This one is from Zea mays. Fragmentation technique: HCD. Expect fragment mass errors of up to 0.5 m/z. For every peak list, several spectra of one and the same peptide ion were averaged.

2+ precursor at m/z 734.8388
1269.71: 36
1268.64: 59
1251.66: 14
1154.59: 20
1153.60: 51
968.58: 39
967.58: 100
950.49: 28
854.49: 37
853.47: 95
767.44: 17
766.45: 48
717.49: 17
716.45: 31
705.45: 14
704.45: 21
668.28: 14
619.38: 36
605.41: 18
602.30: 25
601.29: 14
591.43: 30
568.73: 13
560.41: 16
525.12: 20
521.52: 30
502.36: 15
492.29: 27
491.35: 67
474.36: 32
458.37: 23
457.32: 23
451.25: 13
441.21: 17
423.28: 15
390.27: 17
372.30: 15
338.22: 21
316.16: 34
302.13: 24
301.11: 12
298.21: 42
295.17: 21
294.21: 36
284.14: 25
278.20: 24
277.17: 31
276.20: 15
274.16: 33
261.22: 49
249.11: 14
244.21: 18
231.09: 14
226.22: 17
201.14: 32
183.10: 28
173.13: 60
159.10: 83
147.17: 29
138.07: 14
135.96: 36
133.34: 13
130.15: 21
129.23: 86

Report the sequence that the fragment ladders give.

The precursor ion (m/z 734.8388, charge 2+) has a neutral mass of 1467.663 Da.

y ions read from the C-terminal end; the starting point is water plus a proton (19.018):
y1 147.17: +128.15 = K/Q
y2 261.22: +114.05 = N
y3 390.27: +129.05 = E
y4 491.35: +101.08 = T
y5 619.38: +128.03 = K/Q
y6 766.45: +147.07 = F
y7 853.47: +87.02 = S
y8 967.58: +114.11 = N
y9 1153.60: +186.02 = W
y10 1268.64: +115.04 = D
MH+ - last y ion: 200.03 = a gap, perhaps A + E, or C + P, or L/I + S, or T + V

b ions: N-terminus first, starting mass one proton (1.007):
b2 201.14: +200.13 = a gap, perhaps A + E, or C + P, or L/I + S, or T + V
b3 316.16: +115.02 = D
b4 502.36: +186.20 = W

Sequence with mass gaps: [200.13 Da]DWNSF(K/Q)TEN(K/Q).

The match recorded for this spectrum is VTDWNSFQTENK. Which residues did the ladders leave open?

The gap of 200.13 is VT, calculated 200.116.
Peptide mass: 1467.663 Da (calculated).

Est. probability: 99%
Peak identities: 129.23 y(1)-H2O | 147.17 y(1) | 159.10 Imm-W | 173.13 a(2) | 183.10 b(2)-H2O | 201.14 b(2) | 244.21 y(2)-NH3 | 261.22 y(2) | 298.21 b(3)-H2O | 316.16 b(3) | 372.30 y(3)-H2O | 390.27 y(3) | 491.35 y(4) | 492.29 y(4) M+1 | 502.36 b(4) | 601.29 y(5)-H2O | 602.30 y(5)-NH3 | 619.38 y(5) | 766.45 y(6) | 767.44 y(6) M+1 | 853.47 y(7) | 854.49 y(7) M+1 | 950.49 y(8)-NH3 or a(8) | 967.58 y(8) | 968.58 y(8) M+1 | 1153.60 y(9) | 1154.59 y(9) M+1 | 1251.66 y(10)-NH3 | 1268.64 y(10) | 1269.71 y(10) M+1